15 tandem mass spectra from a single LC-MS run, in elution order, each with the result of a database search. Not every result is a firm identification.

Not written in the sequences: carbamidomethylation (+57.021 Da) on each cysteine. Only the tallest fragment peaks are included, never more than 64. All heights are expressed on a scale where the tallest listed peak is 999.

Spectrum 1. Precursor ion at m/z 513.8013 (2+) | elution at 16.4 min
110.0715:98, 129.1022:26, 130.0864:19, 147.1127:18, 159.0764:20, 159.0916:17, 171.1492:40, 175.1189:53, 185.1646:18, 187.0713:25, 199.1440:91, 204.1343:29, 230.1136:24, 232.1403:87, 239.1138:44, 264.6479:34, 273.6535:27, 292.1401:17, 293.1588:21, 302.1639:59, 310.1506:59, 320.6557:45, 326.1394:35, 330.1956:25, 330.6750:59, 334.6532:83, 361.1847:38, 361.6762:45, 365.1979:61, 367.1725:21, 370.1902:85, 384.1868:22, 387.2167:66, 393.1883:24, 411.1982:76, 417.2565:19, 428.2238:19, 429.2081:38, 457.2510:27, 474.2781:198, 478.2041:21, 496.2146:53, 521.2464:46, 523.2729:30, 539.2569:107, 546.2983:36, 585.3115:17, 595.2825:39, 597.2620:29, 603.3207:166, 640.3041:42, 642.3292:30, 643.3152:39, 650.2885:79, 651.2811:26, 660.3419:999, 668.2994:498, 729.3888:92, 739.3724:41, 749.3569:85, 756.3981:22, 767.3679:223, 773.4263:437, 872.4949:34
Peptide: VVVPGEK(gg)GK
Conf.: 90%
Alternatives: -
Formula: C45H79N13O14; Intensity explained: 8%; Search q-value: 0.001; From protein: Fatty acid synthase complex subunit beta (A0A0F7SU12); Taxon: Phaffia rhodozyma
Fragment ions: 147.1127 y(1), 204.1343 y(2), 729.3888 y(6), 365.1979 y(6) 2+, 199.1440 b(2), 129.1022 y(1)-H2O, 130.0864 y(1)-NH3, 171.1492 a(2)

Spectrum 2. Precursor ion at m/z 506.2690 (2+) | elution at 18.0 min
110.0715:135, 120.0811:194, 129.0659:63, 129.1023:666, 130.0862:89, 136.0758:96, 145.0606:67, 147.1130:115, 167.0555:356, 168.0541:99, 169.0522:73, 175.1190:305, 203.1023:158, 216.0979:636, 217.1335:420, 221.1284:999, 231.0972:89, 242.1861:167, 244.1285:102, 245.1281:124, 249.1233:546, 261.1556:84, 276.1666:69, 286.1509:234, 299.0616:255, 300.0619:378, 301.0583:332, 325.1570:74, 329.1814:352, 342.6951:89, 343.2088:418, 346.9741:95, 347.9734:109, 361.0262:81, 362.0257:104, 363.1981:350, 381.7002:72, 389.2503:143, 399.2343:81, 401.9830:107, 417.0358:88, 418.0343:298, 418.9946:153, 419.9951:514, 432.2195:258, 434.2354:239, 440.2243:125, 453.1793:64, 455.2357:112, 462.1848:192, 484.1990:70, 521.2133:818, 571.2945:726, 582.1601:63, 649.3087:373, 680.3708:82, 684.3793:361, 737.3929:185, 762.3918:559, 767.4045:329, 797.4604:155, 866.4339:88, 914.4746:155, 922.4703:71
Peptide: PFSYQK(gg)K
Conf.: 90%
Alternatives: -
Formula: C47H70N12O13; Intensity explained: 16%; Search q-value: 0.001; From protein: Glycoside hydrolase, superfamily (A0A0F7SG95); Taxon: Phaffia rhodozyma
Fragment ions: 147.1130 y(1), 389.2503 y(2), 680.3708 y(4), 767.4045 y(5), 914.4746 y(6), 245.1281 b(2), 129.1023 y(1)-H2O, 130.0862 y(1)-NH3, 217.1335 a(2), 120.0811 immonium F, 136.0758 immonium Y
Looks chimeric with: TNLIHASTR (2+), giving 175.1190 y(1), 216.0979 b(2), 276.1666 y(2), 329.1814 b(3), 363.1981 y(3), 434.2354 y(4), 571.2945 y(5), 684.3793 y(6), 737.3929 b(7), 797.4604 y(7)

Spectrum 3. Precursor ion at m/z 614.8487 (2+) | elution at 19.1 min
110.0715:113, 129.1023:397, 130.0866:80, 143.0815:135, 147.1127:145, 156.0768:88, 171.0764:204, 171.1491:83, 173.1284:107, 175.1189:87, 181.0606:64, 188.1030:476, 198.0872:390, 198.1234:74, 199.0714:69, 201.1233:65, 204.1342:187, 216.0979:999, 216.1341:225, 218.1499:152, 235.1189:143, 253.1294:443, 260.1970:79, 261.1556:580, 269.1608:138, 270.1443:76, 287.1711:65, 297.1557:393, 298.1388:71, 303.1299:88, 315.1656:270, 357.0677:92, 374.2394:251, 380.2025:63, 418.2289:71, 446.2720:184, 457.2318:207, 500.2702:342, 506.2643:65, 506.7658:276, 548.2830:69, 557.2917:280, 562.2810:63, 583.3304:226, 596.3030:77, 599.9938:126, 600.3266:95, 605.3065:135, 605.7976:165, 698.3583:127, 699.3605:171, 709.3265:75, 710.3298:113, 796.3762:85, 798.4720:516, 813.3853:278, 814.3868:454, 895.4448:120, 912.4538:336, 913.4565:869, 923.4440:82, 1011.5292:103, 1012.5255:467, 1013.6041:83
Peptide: SQSKPAIVAEAK
Conf.: 99%
Alternatives: -
Formula: C53H93N15O18; Intensity explained: 29%; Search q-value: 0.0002; From protein: Dihydrolipoamide acetyltransferase (A0A0F7SH37); Taxon: Phaffia rhodozyma
Fragment ions: 147.1127 y(1), 218.1499 y(2), 418.2289 y(4), 798.4720 y(8), 1013.6041 y(10), 216.0979 b(2), 303.1299 b(3), 129.1023 y(1)-H2O, 130.0866 y(1)-NH3, 201.1233 y(2)-NH3, 500.2702 y(5)-NH3, 198.0872 b(2)-H2O, 199.0714 b(2)-NH3, 188.1030 a(2)

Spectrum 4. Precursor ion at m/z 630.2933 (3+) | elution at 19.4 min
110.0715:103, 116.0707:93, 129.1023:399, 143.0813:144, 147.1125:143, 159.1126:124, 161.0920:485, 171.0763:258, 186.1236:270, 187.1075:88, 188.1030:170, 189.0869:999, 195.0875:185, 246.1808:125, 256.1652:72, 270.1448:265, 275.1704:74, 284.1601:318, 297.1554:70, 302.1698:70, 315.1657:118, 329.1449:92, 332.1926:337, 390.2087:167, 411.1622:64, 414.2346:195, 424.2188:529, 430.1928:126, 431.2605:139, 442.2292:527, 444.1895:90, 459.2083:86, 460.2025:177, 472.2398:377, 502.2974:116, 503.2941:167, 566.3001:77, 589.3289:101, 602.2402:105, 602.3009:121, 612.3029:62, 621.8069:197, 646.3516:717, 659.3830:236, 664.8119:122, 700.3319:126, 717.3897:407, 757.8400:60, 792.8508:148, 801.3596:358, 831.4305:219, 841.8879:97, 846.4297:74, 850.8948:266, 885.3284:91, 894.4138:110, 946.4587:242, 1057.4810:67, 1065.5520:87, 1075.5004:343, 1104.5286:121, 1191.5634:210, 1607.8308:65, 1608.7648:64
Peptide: TSVSDAHSGSNEAGSAVGGAK
Conf.: 99%
Alternatives: -
Formula: C74H121N25O33; Intensity explained: 54%; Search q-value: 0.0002; From protein: Protein CASP (A0A0F7SN10); Taxon: Phaffia rhodozyma
Fragment ions: 147.1125 y(1), 275.1704 y(3), 332.1926 y(4), 431.2605 y(5), 502.2974 y(6), 589.3289 y(7), 646.3516 y(8), 717.3897 y(9), 846.4297 y(10), 1104.5286 y(13), 1191.5634 y(14), 664.8119 y(15) 2+, 700.3319 y(16) 2+, 757.8400 y(17) 2+, 801.3596 y(18) 2+, 850.8948 y(19) 2+, 894.4138 y(20) 2+, 189.0869 b(2), 129.1023 y(1)-H2O, 315.1657 y(4)-NH3, 414.2346 y(5)-NH3, 792.8508 y(18)-NH3 2+, 841.8879 y(19)-H2O 2+, 171.0763 b(2)-H2O, 270.1448 b(3)-H2O, 161.0920 a(2), 159.1126 internal SV-CO, 187.1075 internal SV, 411.1622 internal SDAH, 110.0715 immonium H

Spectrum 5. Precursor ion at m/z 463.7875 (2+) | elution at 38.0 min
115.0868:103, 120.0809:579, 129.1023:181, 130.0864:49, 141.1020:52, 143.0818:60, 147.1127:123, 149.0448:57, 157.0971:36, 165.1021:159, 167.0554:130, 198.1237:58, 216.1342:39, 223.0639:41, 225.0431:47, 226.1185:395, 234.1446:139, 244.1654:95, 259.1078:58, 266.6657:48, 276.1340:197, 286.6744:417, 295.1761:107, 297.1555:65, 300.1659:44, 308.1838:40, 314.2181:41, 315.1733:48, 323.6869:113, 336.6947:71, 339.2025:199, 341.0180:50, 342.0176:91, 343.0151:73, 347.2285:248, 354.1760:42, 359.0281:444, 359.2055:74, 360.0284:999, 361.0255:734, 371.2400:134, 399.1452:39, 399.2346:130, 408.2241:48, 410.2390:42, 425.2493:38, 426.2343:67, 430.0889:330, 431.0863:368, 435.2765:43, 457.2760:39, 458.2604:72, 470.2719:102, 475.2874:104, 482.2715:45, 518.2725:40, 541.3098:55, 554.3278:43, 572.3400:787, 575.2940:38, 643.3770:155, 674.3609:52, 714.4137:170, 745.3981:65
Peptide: (pyro)-QK(gg)IIISK
Conf.: 90%
Alternatives: -
Formula: C42H75N11O12; Intensity explained: 9%; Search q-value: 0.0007; From protein: 60s ribosomal protein l10 (A0A0F7SYR7); Taxon: Phaffia rhodozyma
Fragment ions: 147.1127 y(1), 234.1446 y(2), 347.2285 y(3), 354.1760 b(2), 129.1023 y(1)-H2O, 130.0864 y(1)-NH3, 216.1342 y(2)-H2O

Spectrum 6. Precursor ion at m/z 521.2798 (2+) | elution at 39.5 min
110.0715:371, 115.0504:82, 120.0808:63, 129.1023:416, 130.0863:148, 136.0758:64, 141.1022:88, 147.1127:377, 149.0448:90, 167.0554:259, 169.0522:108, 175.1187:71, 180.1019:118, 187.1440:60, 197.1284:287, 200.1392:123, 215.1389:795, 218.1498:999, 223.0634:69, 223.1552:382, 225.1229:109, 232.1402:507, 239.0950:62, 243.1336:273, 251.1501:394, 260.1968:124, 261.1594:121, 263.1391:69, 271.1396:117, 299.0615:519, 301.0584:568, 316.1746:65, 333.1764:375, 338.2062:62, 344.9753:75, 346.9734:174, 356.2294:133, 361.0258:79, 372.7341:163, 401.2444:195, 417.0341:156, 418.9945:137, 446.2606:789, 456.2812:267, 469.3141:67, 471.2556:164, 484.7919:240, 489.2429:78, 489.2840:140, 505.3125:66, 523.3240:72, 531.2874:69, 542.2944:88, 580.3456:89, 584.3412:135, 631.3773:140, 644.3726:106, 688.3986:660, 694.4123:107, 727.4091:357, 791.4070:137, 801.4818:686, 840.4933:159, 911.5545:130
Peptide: HLM(ox)LLADGR
Conf.: 90%
Alternatives: -
Formula: C44H76N14O13S; Intensity explained: 18%; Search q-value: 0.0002; From protein: adenosylhomocysteinase (A0A0F7SM14); Taxon: Phaffia rhodozyma
Fragment ions: 175.1187 y(1), 232.1402 y(2), 531.2874 y(5), 644.3726 y(6), 791.4070 y(7), 251.1501 b(2), 727.4091 y(7)-CH4SO, 840.4933 y(8)-CH4SO, 223.1552 a(2), 110.0715 immonium H

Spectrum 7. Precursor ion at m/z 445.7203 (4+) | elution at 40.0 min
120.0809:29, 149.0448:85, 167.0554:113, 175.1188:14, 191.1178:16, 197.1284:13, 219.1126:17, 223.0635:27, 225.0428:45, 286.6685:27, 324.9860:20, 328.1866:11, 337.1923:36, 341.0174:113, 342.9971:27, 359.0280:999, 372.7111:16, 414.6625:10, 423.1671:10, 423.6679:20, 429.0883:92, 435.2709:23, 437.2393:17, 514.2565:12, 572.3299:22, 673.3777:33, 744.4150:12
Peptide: ELEHCLLEK(gg)HMAR
Conf.: 60%
Alternatives: other, 40%
Fragment ions: 175.1188 y(1), 514.2565 y(4)
Looks chimeric with: FATHFIR (2+), giving 219.1126 b(2), 435.2709 y(3), 572.3299 y(4), 673.3777 y(5), 744.4150 y(6)

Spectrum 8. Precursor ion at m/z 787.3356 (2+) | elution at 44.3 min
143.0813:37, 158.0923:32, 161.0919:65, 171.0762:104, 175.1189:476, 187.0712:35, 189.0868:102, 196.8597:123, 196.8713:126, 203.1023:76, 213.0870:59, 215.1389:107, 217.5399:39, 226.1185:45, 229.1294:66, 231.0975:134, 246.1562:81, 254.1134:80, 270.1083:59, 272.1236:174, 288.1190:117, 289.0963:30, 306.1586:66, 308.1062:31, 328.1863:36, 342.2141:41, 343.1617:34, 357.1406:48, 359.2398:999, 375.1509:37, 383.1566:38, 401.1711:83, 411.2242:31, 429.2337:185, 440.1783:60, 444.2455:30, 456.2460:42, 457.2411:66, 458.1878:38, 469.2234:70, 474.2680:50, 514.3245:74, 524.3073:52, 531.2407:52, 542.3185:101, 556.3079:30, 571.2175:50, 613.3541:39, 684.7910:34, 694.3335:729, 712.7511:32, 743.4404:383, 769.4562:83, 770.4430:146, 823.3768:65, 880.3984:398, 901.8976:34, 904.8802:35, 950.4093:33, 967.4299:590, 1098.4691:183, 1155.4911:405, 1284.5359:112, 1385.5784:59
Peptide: TSTEGMSGEPQYMR
Conf.: 99%
Alternatives: -
Formula: C63H100N18O25S2; Intensity explained: 55%; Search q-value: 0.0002; From protein: Predicted membrane protein (A0A0F7SLD1); Taxon: Phaffia rhodozyma
Fragment ions: 175.1189 y(1), 306.1586 y(2), 469.2234 y(3), 694.3335 y(5), 823.3768 y(6), 880.3984 y(7), 967.4299 y(8), 1098.4691 y(9), 1155.4911 y(10), 1284.5359 y(11), 1385.5784 y(12), 189.0868 b(2), 158.0923 y(1)-NH3, 950.4093 y(8)-NH3, 171.0762 b(2)-H2O, 272.1236 b(3)-H2O, 401.1711 b(4)-H2O, 458.1878 b(5)-H2O, 161.0919 a(2), 187.0712 internal EG, 203.1023 internal TE-CO, 213.0870 internal TE-H2O, 226.1185 internal PQ, 231.0975 internal TE, 270.1083 internal TEG-H2O, 288.1190 internal TEG, 375.1509 internal STEG

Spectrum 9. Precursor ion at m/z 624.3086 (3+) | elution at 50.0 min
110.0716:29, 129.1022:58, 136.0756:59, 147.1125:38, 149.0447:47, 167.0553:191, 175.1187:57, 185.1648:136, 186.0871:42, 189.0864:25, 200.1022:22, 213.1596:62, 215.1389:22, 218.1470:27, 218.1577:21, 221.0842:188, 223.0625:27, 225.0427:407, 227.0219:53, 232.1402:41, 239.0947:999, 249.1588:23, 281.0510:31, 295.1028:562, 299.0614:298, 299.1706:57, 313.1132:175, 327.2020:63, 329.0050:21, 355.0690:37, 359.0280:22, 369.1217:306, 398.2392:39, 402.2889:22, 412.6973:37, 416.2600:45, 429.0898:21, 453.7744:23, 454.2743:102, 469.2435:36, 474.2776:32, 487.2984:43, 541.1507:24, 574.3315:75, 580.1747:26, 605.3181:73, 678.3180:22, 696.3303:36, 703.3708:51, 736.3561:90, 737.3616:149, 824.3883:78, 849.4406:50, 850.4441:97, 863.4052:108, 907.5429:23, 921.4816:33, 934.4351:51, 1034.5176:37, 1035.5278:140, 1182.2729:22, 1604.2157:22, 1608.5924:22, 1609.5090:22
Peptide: ALHESSAQLACESAGAIR
Conf.: 90%
Alternatives: -
Formula: C76H127N25O28S; Intensity explained: 12%; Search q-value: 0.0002; From protein: p-loop containing nucleoside triphosphate hydrolase protein (A0A0F7SFD7); Taxon: Phaffia rhodozyma
Fragment ions: 175.1187 y(1), 416.2600 y(4), 487.2984 y(5), 574.3315 y(6), 703.3708 y(7), 863.4052 y(8), 934.4351 y(9), 696.3303 b(7), 824.3883 b(8), 412.6973 b(8) 2+, 469.2435 b(9) 2+, 678.3180 b(7)-H2O, 110.0716 immonium H

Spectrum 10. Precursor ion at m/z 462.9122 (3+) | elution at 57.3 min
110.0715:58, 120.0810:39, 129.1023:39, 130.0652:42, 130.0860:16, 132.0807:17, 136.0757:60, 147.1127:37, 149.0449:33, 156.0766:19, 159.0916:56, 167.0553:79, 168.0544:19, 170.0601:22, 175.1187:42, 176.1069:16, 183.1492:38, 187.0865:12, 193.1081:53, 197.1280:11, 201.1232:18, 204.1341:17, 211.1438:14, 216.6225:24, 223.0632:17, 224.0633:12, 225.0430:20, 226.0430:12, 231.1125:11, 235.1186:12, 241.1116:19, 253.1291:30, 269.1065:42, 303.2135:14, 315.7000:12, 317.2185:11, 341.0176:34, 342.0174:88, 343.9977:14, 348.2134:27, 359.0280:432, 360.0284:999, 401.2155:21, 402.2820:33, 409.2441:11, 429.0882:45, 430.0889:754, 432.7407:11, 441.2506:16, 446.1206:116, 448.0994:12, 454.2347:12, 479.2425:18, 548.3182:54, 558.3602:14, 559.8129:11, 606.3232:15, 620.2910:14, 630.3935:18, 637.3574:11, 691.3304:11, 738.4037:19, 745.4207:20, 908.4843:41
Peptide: HMPIYDDIVKR
Conf.: 90%
Alternatives: -
Formula: C62H99N17O17S; Intensity explained: 10%; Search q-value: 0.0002; From protein: Adenosine kinase (A0A0F7SSE1); Taxon: Phaffia rhodozyma
Fragment ions: 175.1187 y(1), 303.2135 y(2), 402.2820 y(3), 630.3935 y(5), 315.7000 y(5) 2+, 745.4207 y(6), 908.4843 y(7), 559.8129 y(9) 2+, 269.1065 b(2), 479.2425 b(4), 241.1116 a(2), 110.0715 immonium H, 136.0757 immonium Y

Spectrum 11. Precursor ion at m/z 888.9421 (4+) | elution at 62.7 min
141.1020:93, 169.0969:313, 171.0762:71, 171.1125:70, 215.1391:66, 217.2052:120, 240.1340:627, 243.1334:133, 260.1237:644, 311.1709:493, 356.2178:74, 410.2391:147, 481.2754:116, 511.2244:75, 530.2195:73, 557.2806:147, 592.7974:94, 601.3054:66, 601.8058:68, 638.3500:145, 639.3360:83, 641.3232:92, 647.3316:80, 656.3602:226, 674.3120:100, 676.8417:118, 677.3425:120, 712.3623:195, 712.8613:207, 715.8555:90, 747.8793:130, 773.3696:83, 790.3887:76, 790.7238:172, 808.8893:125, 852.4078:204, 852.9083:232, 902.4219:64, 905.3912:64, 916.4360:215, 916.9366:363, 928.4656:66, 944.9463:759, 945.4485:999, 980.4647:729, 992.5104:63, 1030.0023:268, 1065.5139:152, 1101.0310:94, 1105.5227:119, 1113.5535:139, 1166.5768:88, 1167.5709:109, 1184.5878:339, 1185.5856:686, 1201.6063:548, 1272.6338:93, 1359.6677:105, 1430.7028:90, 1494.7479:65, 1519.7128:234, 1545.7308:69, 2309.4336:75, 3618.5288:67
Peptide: ELLSNVGSGAGGAAPAAAVAGGASADASAPAEEKK(gg)EEK
Conf.: 90%
Alternatives: ELLSNVGSGAGGAAPAAAVAGGASADASAPAEEK(gg)KEEK, 5%
The doubt is over which residue is modified.
Formula: C147H242N44O58; Intensity explained: 73%; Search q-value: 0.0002; From protein: 60s acidic ribosomal protein p1 (A0A0F7SMX6); Taxon: Phaffia rhodozyma
Fragment ions (top candidate): 647.3316 y(4), 1201.6063 y(9), 601.3054 y(9) 2+, 1272.6338 y(10), 1359.6677 y(11), 1430.7028 y(12), 715.8555 y(12) 2+, 1545.7308 y(13), 773.3696 y(13) 2+, 808.8893 y(14) 2+, 852.4078 y(15) 2+, 916.4360 y(17) 2+, 944.9463 y(18) 2+, 980.4647 y(19) 2+, 1030.0023 y(20) 2+, 1065.5139 y(21) 2+, 1101.0310 y(22) 2+, 790.3887 y(24) 3+, 243.1334 b(2), 356.2178 b(3), 656.3602 b(6), 928.4656 b(10), 1113.5535 b(13), 1184.5878 b(14), 1494.7479 b(18), 592.7974 y(9)-NH3 2+, 638.3500 b(6)-H2O, 639.3360 b(6)-NH3, 1166.5768 b(14)-H2O, 1167.5709 b(14)-NH3, 215.1391 a(2), 141.1020 internal AP-CO, 169.0969 internal AP, 171.1125 internal AV, 240.1340 internal AAP, 311.1709 internal AAPA, 410.2391 internal PAAAV, 481.2754 internal PAAAVA, 601.8058 y(9) 2+ iso1, 790.7238 y(24) 3+ iso1, 852.9083 y(15) 2+ iso1, 916.9366 y(17) 2+ iso1, 945.4485 y(18) 2+ iso1

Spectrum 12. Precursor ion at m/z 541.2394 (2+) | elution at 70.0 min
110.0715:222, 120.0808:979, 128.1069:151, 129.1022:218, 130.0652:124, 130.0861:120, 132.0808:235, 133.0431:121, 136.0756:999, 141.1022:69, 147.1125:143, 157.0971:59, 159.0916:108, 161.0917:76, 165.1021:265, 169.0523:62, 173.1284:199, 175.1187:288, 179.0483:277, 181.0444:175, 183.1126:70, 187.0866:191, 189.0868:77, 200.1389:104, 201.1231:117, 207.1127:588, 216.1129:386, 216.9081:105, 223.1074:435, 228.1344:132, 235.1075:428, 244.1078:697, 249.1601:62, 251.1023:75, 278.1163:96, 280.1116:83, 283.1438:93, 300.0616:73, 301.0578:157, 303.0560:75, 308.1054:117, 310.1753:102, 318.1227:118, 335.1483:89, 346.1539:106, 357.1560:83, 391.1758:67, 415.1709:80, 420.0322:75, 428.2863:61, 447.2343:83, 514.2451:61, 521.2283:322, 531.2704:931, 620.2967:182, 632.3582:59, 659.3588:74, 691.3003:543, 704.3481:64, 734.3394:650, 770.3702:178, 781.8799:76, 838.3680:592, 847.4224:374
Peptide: GWFCPVCR
Conf.: 99%
Alternatives: -
Formula: C48H68N14O11S2; Intensity explained: 37%; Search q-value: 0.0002; From protein: Predicted E3 ubiquitin ligase (A0A0F7SJP4); Taxon: Phaffia rhodozyma
Fragment ions: 175.1187 y(1), 335.1483 y(2), 531.2704 y(4), 691.3003 y(5), 346.1539 y(5) 2+, 838.3680 y(6), 244.1078 b(2), 391.1758 b(3), 318.1227 y(2)-NH3, 514.2451 y(4)-NH3, 216.1129 a(2), 357.1560 internal CPV, 120.0808 immonium F, 133.0431 immonium C(cam), 159.0916 immonium W

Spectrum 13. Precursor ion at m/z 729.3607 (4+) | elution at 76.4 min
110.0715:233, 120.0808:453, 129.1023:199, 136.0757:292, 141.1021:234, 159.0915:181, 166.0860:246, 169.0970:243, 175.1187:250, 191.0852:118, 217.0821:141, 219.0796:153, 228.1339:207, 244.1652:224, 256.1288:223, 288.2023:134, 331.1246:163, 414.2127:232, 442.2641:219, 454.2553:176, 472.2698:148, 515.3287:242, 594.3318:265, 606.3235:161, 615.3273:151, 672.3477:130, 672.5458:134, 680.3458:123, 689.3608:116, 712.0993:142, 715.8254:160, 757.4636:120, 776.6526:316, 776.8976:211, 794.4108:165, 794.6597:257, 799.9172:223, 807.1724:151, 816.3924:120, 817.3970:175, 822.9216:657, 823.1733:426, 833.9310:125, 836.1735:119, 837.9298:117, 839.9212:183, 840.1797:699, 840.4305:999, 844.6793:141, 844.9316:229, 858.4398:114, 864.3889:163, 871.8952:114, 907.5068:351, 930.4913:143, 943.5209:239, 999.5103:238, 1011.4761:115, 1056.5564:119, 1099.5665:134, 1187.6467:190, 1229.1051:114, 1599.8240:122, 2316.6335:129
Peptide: APSMAGDSSIYVHPQGEPFGEK(gg)NIIR
Conf.: 90%
Alternatives: -
Formula: C127H196N36O41S; Intensity explained: 33%; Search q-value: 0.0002; From protein: Arylacetamide deacetylase (A0A0F7SF64); Taxon: Phaffia rhodozyma
Fragment ions: 175.1187 y(1), 288.2023 y(2), 515.3287 y(4), 757.4636 y(5), 943.5209 y(7), 472.2698 y(7) 2+, 1187.6467 y(9), 594.3318 y(9) 2+, 799.9172 y(13) 2+, 999.5103 y(16) 2+, 1099.5665 y(18) 2+, 1229.1051 y(21) 2+, 169.0970 b(2), 256.1288 b(3), 864.3889 b(17) 2+, 141.1021 a(2), 228.1339 a(3), 331.1246 internal AGDS, 110.0715 immonium H, 120.0808 immonium F, 136.0757 immonium Y

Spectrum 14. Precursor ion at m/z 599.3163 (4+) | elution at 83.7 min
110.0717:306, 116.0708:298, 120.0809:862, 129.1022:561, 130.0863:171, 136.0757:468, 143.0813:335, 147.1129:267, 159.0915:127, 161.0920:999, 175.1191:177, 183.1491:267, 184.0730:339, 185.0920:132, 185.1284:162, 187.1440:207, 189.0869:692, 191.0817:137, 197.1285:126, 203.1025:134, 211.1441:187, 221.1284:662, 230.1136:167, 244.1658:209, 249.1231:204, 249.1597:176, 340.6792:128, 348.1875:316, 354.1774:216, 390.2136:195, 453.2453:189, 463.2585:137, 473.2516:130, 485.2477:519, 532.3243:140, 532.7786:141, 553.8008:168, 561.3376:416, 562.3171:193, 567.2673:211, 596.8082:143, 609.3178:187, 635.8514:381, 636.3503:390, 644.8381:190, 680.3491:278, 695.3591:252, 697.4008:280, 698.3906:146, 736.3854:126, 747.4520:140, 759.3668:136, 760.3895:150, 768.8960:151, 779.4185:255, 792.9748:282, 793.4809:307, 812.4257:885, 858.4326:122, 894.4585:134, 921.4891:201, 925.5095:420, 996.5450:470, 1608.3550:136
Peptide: TSPFNHALVTTTQAIDVIHGGSK
Conf.: 90%
Alternatives: -
Formula: C105H168N30O34; Intensity explained: 43%; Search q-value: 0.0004; From protein: Carboxypeptidase s (A0A0F7SHB6); Taxon: Phaffia rhodozyma
Fragment ions: 147.1129 y(1), 348.1875 y(4), 485.2477 y(5), 697.4008 y(7), 812.4257 y(8), 925.5095 y(9), 463.2585 y(9) 2+, 996.5450 y(10), 189.0869 b(2), 129.1022 y(1)-H2O, 130.0863 y(1)-NH3, 553.8008 y(11)-H2O 2+, 161.0920 a(2), 567.2673 internal PFNHA, 680.3491 internal PFNHAL, 110.0717 immonium H, 120.0809 immonium F

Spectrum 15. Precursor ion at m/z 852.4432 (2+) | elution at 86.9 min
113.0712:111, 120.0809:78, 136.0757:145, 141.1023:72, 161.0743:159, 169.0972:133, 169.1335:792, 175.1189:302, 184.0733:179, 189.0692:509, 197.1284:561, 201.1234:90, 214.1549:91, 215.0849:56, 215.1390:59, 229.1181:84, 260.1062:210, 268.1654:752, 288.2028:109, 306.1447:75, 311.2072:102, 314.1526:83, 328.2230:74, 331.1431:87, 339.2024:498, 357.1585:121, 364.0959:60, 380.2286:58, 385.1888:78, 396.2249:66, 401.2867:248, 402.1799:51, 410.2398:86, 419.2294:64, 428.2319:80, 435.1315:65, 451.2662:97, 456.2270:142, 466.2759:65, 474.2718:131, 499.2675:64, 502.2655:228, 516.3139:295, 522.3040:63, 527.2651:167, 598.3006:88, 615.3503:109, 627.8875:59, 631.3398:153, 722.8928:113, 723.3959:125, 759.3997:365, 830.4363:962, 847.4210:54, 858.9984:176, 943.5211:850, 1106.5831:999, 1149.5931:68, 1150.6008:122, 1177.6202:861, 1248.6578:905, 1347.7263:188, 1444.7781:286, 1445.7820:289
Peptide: GMAPVAAYLAQDDIIR
Conf.: 99%
Alternatives: -
Formula: C75H122N20O23S; Intensity explained: 85%; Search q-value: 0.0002; From protein: Pyruvate carboxylase (A0A0F7SPN6); Taxon: Phaffia rhodozyma
Fragment ions: 175.1189 y(1), 288.2028 y(2), 401.2867 y(3), 516.3139 y(4), 631.3398 y(5), 759.3997 y(6), 830.4363 y(7), 943.5211 y(8), 1106.5831 y(9), 1177.6202 y(10), 1248.6578 y(11), 1347.7263 y(12), 1444.7781 y(13), 722.8928 y(13) 2+, 189.0692 b(2), 260.1062 b(3), 357.1585 b(4), 456.2270 b(5), 527.2651 b(6), 598.3006 b(7), 161.0743 a(2), 428.2319 a(5), 499.2675 a(6), 141.1023 internal AP-CO, 169.0972 internal AP, 169.1335 internal PV-CO, 197.1284 internal PV, 201.1234 internal DI-CO, 229.1181 internal DI, 268.1654 internal APV, 306.1447 internal AAY, 339.2024 internal APVA, 419.2294 internal AAYL, 502.2655 internal PVAAY, 615.3503 internal PVAAYL, 136.0757 immonium Y, 723.3959 y(13) 2+ iso1, 1445.7820 y(13) iso1

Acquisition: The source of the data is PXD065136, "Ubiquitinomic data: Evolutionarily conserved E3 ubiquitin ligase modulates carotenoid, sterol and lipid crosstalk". The sample analysed here came from Phaffia rhodozyma. Recorded for this sample: strain: CBS 6938; genotype: wild type; material: cells; time: 12 h culture; extract: K-ε-GG ubiquitin remnant peptide enrichment. The proteins were cleaved with trypsin. The measurements used Q Exactive HF-X as the mass spectrometer and HCD for fragmentation.